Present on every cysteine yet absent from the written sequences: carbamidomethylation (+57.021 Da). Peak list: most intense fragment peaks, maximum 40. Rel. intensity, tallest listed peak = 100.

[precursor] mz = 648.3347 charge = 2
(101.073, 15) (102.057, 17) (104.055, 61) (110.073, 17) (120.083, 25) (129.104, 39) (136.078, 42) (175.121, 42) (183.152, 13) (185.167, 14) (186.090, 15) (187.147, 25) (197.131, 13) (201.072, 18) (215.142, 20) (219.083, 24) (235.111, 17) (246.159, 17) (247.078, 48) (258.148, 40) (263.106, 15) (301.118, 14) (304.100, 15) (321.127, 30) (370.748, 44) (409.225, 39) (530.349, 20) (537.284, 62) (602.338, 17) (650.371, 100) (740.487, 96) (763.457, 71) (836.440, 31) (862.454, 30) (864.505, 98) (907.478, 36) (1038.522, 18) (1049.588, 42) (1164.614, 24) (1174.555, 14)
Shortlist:
1. MDGQTLLQYAR [confident, 99%]
Mods: none; Source protein: Regulatory protein MsrR (RAK27_04420, A0AAW9K3S3); Residues: 189-199; Protein's organism: Carnobacterium maltaromaticum; Order not shown by the fragments: none
Marked peaks: imm. Q 101.073 | imm. M 104.055 | imm. Y 136.078 | y1 175.121 | int GQ 186.090 | int TL-CO 187.147 | int TL-H2O 197.131 | int TL 215.142 | a2 219.083 | int YA 235.111 | y2 246.159 | b2 247.078 | int DGQ 301.118 | b3 304.100 | y3 409.225 | y4 537.284 | y5 650.371 | y6 763.457 | y7 864.505 | y9 1049.588 | y10 1164.614

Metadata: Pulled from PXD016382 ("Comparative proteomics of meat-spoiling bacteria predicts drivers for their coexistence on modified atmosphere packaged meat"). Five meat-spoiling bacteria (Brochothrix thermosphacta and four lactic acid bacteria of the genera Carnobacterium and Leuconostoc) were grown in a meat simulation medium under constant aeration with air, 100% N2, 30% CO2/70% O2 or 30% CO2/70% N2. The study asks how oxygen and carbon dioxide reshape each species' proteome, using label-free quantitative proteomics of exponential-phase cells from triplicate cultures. Conditions of this sample: material: bacterial cells; medium: meat simulation medium; time: exponential growth phase. Protein digestion was performed with trypsin. Acquisition: HCD on Q Exactive HF-X.